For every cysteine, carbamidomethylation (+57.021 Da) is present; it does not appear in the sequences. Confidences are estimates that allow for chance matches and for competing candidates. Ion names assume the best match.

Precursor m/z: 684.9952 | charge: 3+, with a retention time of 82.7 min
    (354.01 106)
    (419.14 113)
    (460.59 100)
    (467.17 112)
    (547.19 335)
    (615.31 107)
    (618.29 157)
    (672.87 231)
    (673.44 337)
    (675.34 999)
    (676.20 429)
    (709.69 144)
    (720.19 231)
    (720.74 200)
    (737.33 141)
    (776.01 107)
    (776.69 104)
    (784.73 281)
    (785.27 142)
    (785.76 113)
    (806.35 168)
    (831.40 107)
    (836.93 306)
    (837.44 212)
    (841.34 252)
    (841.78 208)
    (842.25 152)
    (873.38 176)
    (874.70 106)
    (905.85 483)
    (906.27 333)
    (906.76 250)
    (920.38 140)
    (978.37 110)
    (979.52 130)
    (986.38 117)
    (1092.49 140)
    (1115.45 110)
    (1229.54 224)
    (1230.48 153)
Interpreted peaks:
- y3, 419.14
- y4, 547.19
- y5, 618.29
- y6, 675.34
- y7, 806.35
- y8, 920.38
- y8++, 460.59
- y12++, 720.19
- y13++, 784.73
- y14++, 841.34
- y15++, 905.85
- y13-H2O++, 776.01
- b4-H2O, 467.17
- b8-H2O, 986.38
- b9-H2O, 1115.45
- b10-H2O, 1229.54
- b10-H2O++, 615.31
- y6 iso1, 676.20
- b10-H2O iso1, 1230.48
Top hit: EIELEDKFENMGAQMLR (confidence 99%)
Error: -0.9 ppm
Share of listed intensity explained: 55%
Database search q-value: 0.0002
Precursor neutral mass: 2051.964 Da
Order taken from the database: E1-I2, D6-E9, M15-R17

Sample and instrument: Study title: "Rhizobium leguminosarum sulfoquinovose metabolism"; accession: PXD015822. The sample comes from Rhizobium cf. leguminosarum. Sample details: material: whole cell lysate; treatment: sulfoquinovose. Proteins were proteolysed with trypsin. Run on LTQ Orbitrap Elite, fragmented with CID. Fragment m/z values are accurate only to about 0.5.